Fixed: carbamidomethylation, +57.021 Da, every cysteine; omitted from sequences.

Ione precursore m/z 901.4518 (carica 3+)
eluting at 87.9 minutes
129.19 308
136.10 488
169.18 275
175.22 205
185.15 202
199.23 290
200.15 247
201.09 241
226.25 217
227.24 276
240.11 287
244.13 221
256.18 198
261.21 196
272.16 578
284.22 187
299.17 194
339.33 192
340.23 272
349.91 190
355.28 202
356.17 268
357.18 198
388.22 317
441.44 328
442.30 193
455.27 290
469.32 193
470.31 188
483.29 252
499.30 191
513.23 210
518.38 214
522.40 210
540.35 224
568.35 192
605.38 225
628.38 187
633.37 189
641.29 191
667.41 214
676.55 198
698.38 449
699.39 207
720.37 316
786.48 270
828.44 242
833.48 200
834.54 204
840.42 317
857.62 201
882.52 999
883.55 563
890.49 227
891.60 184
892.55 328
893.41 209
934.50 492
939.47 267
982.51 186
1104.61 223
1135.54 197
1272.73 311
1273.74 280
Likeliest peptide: no reliable match
Measured neutral mass: 2701.334 Da

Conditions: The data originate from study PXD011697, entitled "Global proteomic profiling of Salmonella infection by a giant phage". Sample conditions: organism: Salmonella enterica serovar Typhimurium; material: cells; medium: M9CA medium with glucose. The protease here was trypsin. The spectra were recorded on Orbitrap Fusion Lumos. Fragment m/z values are accurate only to about 0.5.